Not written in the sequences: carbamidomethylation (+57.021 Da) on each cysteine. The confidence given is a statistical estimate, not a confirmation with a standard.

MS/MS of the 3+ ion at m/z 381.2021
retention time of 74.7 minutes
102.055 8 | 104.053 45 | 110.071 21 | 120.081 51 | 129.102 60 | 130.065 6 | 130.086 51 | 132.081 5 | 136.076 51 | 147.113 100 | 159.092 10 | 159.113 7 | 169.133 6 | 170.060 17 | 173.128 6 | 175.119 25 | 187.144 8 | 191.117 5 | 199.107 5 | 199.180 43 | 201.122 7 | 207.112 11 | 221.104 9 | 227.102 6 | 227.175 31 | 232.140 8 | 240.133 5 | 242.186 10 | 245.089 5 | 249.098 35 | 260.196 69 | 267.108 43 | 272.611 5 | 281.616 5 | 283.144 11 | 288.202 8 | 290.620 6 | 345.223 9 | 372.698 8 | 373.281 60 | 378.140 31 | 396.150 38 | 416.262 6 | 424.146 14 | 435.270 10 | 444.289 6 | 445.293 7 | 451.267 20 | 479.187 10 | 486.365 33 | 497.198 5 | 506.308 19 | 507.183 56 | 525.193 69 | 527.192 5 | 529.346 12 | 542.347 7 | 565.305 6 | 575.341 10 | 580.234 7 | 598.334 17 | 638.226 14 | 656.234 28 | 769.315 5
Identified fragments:
m/z 147.11: y1
m/z 260.20: y2
m/z 373.28: y3
m/z 187.14: y3++
m/z 486.37: y4
m/z 267.11: b2
m/z 396.15: b3
m/z 525.19: b4
m/z 656.23: b5
m/z 769.32: b6
m/z 129.10: y1-H2O
m/z 130.09: y1-NH3
m/z 242.19: y2-H2O
m/z 249.10: b2-H2O
m/z 378.14: b3-H2O
m/z 507.18: b4-H2O
m/z 638.23: b5-H2O
m/z 102.06: a1
m/z 497.20: a4
m/z 199.18: internal LL-CO
m/z 227.18: internal LL
m/z 527.19: internal HEEM
m/z 104.05: imm. M
m/z 110.07: imm. H
Proposed sequence: EHEEMLLLK
Confidence: very strong
Competing matches: -
Molecular formula: C50H84N12O16S
Theoretical neutral mass: 1140.5849 Da
Precursor error: -0.4 ppm
Explained intensity: 66%
Bonds covered: 7 of 8
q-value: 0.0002
Source protein: Butyrophilin-like protein 1 (Btnl1, Q7TST0)
Precursor neutral mass: 1140.584 Da

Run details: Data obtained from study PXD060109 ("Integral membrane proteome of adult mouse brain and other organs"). Source species: Mus musculus. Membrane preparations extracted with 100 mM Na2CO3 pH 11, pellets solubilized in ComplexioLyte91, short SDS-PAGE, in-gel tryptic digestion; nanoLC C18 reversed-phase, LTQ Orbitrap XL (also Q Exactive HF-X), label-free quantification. Recorded for this sample: genotype: wild type; material: intestine; extract: integral membrane fraction (carbonate-extracted); time: adult. Digestion of the proteins employed trypsin.